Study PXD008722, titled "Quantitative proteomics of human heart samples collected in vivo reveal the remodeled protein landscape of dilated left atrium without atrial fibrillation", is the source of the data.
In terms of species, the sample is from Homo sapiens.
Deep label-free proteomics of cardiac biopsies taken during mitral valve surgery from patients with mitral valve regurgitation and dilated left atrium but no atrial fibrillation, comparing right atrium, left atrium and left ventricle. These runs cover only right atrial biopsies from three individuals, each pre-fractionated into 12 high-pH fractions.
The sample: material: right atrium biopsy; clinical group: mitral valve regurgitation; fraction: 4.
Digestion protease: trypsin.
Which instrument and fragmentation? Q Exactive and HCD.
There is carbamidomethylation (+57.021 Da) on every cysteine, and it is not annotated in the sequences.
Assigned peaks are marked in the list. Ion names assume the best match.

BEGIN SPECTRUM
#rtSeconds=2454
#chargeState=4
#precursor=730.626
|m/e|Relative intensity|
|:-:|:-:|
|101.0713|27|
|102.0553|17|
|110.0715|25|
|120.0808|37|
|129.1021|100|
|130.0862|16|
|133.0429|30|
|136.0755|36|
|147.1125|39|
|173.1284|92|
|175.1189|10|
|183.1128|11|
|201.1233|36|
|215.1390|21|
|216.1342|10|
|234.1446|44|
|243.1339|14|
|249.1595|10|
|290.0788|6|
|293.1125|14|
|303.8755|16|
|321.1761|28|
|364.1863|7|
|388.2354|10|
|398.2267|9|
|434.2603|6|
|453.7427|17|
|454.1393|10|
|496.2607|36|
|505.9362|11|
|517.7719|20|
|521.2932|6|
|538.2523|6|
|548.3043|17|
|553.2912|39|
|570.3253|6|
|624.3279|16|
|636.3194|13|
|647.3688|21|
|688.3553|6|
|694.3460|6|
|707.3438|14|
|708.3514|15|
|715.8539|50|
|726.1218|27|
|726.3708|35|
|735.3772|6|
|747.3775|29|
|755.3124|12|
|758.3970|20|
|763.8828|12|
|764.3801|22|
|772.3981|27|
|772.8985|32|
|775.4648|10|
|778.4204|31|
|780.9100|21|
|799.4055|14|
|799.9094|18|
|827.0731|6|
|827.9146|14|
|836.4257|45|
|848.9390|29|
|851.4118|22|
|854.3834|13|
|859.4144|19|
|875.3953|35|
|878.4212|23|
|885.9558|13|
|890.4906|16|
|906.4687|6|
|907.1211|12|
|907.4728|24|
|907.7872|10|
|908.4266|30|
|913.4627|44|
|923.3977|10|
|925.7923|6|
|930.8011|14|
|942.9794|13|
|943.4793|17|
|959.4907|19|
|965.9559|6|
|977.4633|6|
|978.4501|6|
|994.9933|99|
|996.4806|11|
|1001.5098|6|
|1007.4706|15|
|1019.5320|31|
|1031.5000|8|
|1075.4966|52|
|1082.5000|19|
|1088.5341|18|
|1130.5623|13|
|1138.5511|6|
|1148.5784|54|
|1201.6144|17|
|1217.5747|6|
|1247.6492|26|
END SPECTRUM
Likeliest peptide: no confident match